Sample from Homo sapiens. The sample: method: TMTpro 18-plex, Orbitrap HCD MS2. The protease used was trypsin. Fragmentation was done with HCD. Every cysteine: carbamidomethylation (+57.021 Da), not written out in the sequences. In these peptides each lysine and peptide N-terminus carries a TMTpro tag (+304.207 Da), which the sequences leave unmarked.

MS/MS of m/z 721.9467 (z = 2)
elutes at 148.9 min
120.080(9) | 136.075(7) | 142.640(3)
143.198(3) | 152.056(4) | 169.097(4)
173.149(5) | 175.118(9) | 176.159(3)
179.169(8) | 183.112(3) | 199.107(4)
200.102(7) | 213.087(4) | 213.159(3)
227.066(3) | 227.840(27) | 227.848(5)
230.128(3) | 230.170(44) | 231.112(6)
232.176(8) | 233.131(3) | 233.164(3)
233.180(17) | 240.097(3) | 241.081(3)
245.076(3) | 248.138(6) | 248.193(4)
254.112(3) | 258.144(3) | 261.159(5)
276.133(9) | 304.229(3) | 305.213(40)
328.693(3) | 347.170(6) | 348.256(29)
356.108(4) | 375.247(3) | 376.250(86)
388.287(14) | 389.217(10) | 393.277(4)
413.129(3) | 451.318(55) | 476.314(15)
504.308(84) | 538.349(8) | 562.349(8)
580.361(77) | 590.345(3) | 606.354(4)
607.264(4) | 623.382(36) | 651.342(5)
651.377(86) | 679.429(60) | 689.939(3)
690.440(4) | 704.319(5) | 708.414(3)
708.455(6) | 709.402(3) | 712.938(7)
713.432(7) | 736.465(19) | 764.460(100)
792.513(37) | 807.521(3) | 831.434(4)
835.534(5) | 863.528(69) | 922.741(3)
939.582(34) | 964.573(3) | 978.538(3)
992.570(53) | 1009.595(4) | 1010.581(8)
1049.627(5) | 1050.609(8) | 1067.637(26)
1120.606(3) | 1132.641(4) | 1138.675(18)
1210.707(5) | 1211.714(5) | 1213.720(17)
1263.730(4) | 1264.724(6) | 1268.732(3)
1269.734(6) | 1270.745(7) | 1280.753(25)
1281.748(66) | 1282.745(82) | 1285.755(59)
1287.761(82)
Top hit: AQFLVEK, probability 99%
Mods: only the fixed ones; Elemental formula: C55[13C]14H113N11[15N]4O17; Share of listed intensity explained: 59%; Protein: Prohibitin-2 (PHB2, Q99623); Location: 210-216; Order not shown by the fragments: none
Fragment annotation: immonium F = 120.080; LV internal = 213.159; FL-CO internal = 233.164; QF-CO internal = 248.138; FL internal = 261.159; QF internal = 276.133; whole tag = 305.213; a1 = 348.256; b1 = 376.250; QFL internal = 389.217; y1 = 451.318; a2 = 476.314; b2 = 504.308; y2-H2O = 562.349; y2 = 580.361; a3 = 623.382; b3 = 651.377; y3 = 679.429; p-H2O 2+ = 712.938; p-NH3 2+ = 713.432; a4 = 736.465; b4 = 764.460; y4 = 792.513; a5 = 835.534; b5 = 863.528; y5 = 939.582; a6 = 964.573; b6 = 992.570; y6-H2O = 1049.627; y6-NH3 = 1050.609; y6 = 1067.637